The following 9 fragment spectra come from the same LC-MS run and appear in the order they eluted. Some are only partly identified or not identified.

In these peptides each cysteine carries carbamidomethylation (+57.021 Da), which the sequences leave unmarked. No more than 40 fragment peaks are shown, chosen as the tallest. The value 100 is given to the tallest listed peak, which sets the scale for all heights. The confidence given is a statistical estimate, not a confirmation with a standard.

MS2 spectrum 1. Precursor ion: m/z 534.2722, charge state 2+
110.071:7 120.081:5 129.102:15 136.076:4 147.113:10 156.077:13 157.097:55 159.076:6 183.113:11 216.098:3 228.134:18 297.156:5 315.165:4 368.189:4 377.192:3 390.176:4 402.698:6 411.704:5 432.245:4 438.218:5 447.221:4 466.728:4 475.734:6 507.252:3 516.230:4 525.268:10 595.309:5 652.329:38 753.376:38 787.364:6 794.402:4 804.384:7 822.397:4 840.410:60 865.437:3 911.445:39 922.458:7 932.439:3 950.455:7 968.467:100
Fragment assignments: no assignments
Best candidate: unassigned

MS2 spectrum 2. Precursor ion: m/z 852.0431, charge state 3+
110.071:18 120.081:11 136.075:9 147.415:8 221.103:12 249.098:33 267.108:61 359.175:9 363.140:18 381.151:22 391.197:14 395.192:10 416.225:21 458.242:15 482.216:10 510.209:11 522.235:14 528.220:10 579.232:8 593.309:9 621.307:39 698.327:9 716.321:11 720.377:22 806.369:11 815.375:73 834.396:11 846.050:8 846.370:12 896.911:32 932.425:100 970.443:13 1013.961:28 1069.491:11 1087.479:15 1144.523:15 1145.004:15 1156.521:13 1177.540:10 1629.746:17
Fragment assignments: 416.225 y(4), 932.425 y(9), 1069.491 y(10) +H, 1156.521 y(11) +S, 716.321 y(13)^2 +FQ, 1629.746 y(15) +PT, 815.375 y(15)^2, 896.911 y(16)^2 +Y, 970.443 y(17)^2 +F, 1013.961 y(18)^2 +S, 1087.479 y(19)^2 +F, 1144.523 y(20)^2 +N, 267.108 b(2) +EH, 381.151 b(3) +N, 528.220 b(4) +F, 806.369 y(15)-H2O^2, 249.098 b(2)-H2O, 363.140 b(3)-H2O, 510.209 b(4)-H2O, 846.050 precursor-H2O^3, 846.370 precursor-NH3^3, 698.327 internal-PTFQSH, 110.071 immonium H, 120.081 immonium F, 136.075 immonium Y
Best candidate: EHNFSFYPTFQSHPNSSMPGSR, 0.99
Formula: C113H156N32O35S
Theoretical neutral mass: 2553.1132 Da
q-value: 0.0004

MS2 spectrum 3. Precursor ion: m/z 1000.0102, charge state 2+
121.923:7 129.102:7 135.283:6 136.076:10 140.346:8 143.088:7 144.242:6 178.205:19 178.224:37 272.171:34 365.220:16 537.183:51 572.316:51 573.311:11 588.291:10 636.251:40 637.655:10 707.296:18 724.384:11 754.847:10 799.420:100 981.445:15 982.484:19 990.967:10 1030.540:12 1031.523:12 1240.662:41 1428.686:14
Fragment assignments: no assignments
Best candidate: unidentified

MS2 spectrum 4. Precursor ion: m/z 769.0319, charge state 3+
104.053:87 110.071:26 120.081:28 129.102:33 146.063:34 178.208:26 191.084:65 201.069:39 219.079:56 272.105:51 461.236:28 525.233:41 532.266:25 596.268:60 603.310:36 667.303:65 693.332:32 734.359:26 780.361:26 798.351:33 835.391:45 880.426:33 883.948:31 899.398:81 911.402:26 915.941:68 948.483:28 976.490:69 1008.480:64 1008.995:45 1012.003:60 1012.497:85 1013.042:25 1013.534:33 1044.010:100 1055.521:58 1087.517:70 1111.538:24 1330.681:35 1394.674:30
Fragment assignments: 525.233 y(5), 596.268 y(6) +A, 667.303 y(7) +A, 798.351 y(8) +M, 899.398 y(9) +T, 1012.497 y(10) +I, 1111.538 y(11) +V, 1394.674 y(13) +PW, 880.426 y(16)^2 +LDH, 915.941 y(17)^2 +A, 1044.010 y(20)^2 +AGQ, 1087.517 y(21)^2 +S, 219.079 b(2) +MS, 911.402 b(9), 1008.480 b(10) +P, 129.102 y(1)-H2O, 461.236 y(5)-CH4SO, 532.266 y(6)-CH4SO, 603.310 y(7)-CH4SO, 734.359 y(8)-CH4SO, 835.391 y(9)-CH4SO, 948.483 y(10)-CH4SO, 1330.681 y(13)-CH4SO, 883.948 y(17)-CH4SO^2, 1012.003 y(20)-CH4SO^2, 1055.521 y(21)-CH4SO^2, 201.069 b(2)-H2O, 272.105 b(3)-H2O, 191.084 a(2), 104.053 immonium M, 110.071 immonium H
Best candidate: MSAGQALDHPWVITMAAGSSM[Oxidation]K, 0.99
Formula: C98H157N27O31S3
Theoretical neutral mass: 2304.0701 Da
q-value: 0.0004

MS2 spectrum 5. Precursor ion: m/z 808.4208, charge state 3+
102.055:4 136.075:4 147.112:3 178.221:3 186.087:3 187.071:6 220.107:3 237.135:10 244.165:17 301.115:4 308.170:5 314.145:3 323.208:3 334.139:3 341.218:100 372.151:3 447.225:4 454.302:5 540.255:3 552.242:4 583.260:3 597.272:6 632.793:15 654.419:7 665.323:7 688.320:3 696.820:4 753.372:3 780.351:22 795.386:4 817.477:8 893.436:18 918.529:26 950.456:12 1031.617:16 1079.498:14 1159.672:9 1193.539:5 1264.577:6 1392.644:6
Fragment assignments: 147.112 y(1) +K, 244.165 y(2) +P, 341.218 y(3) +P, 454.302 y(4) +L, 654.419 y(6) +SL, 817.477 y(7) +Y, 918.529 y(8) +T, 1031.617 y(9) +I, 1159.672 y(10) +Q, 237.135 b(2) +VH, 308.170 b(3) +A, 552.242 b(5) +ED, 665.323 b(6) +L, 780.351 b(7) +D, 893.436 b(8) +L, 447.225 b(8)^2, 950.456 b(9) +G, 1079.498 b(10) +E, 540.255 b(10)^2, 1193.539 b(11) +N, 597.272 b(11)^2, 1264.577 b(12) +A, 632.793 b(12)^2, 1392.644 b(13) +Q, 696.820 b(13)^2, 753.372 b(14)^2 +I, 323.208 y(3)-H2O, 795.386 b(15)-NH3^2, 186.087 internal-NA, 187.071 internal-GE, 301.115 internal-GEN, 314.145 internal-NAQ, 372.151 internal-GENA, 102.055 immonium E, 136.075 immonium Y
Best candidate: VHAEDLDLGENAQITYSLLPPK, 0.99
Formula: C108H171N27O36
Theoretical neutral mass: 2422.2380 Da
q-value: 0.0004

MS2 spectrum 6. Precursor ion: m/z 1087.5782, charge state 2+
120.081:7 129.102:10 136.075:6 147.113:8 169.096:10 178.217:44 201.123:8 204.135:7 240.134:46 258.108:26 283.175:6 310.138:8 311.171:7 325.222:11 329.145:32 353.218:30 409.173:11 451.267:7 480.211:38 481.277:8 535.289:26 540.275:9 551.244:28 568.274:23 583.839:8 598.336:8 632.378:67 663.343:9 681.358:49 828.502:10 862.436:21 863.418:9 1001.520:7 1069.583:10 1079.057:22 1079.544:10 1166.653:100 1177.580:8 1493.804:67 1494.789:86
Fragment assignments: 147.113 y(1) +K, 204.135 y(2) +G, 632.378 y(6), 828.502 y(8) +PV, 1069.583 y(11) +GPS, 1166.653 y(12) +P, 583.839 y(12)^2, 1493.804 y(15) +PTE, 258.108 b(2) +QE, 329.145 b(3) +A, 568.274 b(6) +PAA, 681.358 b(7) +L, 129.102 y(1)-H2O, 409.173 b(4)-NH3, 480.211 b(5)-NH3, 551.244 b(6)-NH3, 663.343 b(7)-H2O, 862.436 b(9)-NH3, 540.275 a(6), 1079.057 precursor-NH3^2, 169.096 internal-AP, 240.134 internal-APA, 311.171 internal-APAA, 353.218 internal-PAAL, 535.289 internal-PGPSPV, 120.081 immonium F, 1079.544 precursor-NH3^2 isotope, 1494.789 y(15) isotope
Best candidate: QEAPAALPTEPGPSPVPAFLGK, 0.90
Formula: C100H156N24O30
Theoretical neutral mass: 2173.1419 Da
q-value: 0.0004

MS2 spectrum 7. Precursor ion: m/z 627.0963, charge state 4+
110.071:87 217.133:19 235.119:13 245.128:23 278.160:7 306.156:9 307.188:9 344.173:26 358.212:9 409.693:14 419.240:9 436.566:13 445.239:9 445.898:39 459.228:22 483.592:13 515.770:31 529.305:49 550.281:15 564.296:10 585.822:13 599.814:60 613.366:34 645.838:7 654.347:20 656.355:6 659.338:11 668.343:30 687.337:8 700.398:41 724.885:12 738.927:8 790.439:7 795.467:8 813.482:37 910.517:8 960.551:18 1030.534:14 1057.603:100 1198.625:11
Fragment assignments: 613.366 y(5), 307.188 y(5)^2, 700.398 y(6) +S, 813.482 y(7) +L, 960.551 y(8) +F, 1057.603 y(9) +P, 529.305 y(9)^2, 235.119 b(2) +HP, 550.281 b(5) +MAL, 687.337 b(6) +H, 344.173 b(6)^2, 409.693 b(7)^2 +M, 459.228 b(8)^2 +V, 1030.534 b(9) +L, 515.770 b(9)^2, 564.296 b(10)^2 +P, 1198.625 b(11) +A, 599.814 b(11)^2, 668.343 b(12)^2 +H, 445.898 b(12)^3, 724.885 b(13)^2 +L, 483.592 b(13)^3, 795.467 y(7)-H2O, 659.338 b(12)-H2O^2, 217.133 internal-PF-CO, 245.128 internal-PF, 306.156 internal-PAH, 358.212 internal-LPF, 419.240 internal-LPAH, 445.239 internal-PFLS, 110.071 immonium H
Best candidate: HPMALHMVLPAHLPFLSPEVLR, 0.99
Formula: C117H185N31O26S2
Theoretical neutral mass: 2504.3548 Da
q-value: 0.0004

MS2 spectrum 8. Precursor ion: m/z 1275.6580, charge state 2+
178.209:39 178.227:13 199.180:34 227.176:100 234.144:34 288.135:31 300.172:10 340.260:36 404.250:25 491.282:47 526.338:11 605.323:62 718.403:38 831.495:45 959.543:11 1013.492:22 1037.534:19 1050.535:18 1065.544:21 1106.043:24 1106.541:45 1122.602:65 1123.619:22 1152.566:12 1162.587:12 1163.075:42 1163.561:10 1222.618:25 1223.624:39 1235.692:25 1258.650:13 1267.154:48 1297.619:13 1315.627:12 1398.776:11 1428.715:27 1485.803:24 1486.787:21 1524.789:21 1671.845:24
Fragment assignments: 234.144 y(2) +SK, 404.250 y(4) +GL, 491.282 y(5) +S, 605.323 y(6) +N, 718.403 y(7) +L, 831.495 y(8) +L, 959.543 y(9) +Q, 1122.602 y(10) +Y, 1235.692 y(11) +I, 1398.776 y(12) +Y, 1485.803 y(13) +S, 1106.043 y(19)^2, 1162.587 y(20)^2 +I, 227.176 b(2) +IL, 340.260 b(3) +I, 526.338 b(4) +W, 1065.544 b(9), 1152.566 b(10) +S, 1315.627 b(11) +Y, 1428.715 b(12) +I, 1297.619 b(11)-H2O, 199.180 a(2), 1037.534 a(9), 1267.154 precursor-NH3^2, 288.135 internal-WT, 300.172 internal-IW, 1106.541 y(19)^2 isotope, 1123.619 y(10) isotope, 1486.787 y(13) isotope
Best candidate: ILIWTEDGHSYIYQLLNSGLSK, 0.90
Formula: C118H180N28O35
Theoretical neutral mass: 2549.3166 Da
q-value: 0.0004

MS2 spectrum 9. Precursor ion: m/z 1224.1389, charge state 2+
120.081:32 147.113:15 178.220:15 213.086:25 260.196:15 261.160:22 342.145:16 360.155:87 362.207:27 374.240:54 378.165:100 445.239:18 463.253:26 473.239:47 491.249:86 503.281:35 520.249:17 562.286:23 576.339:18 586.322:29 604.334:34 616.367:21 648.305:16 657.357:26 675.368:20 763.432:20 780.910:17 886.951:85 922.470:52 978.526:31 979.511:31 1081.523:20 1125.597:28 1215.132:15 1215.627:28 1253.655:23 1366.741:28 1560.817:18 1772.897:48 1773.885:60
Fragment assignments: 147.113 y(1) +K, 260.196 y(2) +L, 374.240 y(3) +N, 503.281 y(4) +E, 616.367 y(5) +L, 763.432 y(6) +F, 978.526 y(8) +SQ, 1125.597 y(9) +F, 1253.655 y(10) +Q, 1366.741 y(11) +L, 1560.817 y(13) +GH, 780.910 y(13)^2, 1772.897 y(15) +PD, 886.951 y(15)^2, 922.470 y(16)^2 +A, 378.165 b(3) +ETF, 491.249 b(4) +L, 604.334 b(5) +L, 675.368 b(6) +A, 1081.523 b(10), 213.086 b(2)-H2O, 360.155 b(3)-H2O, 473.239 b(4)-H2O, 586.322 b(5)-H2O, 657.357 b(6)-H2O, 463.253 a(4), 576.339 a(5), 1215.132 precursor-H2O^2, 1215.627 precursor-NH3^2, 261.160 internal-FL, 362.207 internal-TFL, 520.249 internal-PDGHL, 648.305 internal-PDGHLQ, 120.081 immonium F, 1773.885 y(15) isotope
Best candidate: ETFLLAPDGHLQFSQFLENLK, 0.99
Formula: C114H171N27O33
Theoretical neutral mass: 2446.2533 Da
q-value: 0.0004

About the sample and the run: Sample conditions: run type: standard; material: synthetic tryptic peptide pool. Peptides were fragmented with HCD and the spectra were recorded on Orbitrap Fusion ETD. These are synthetic peptides, not a digest.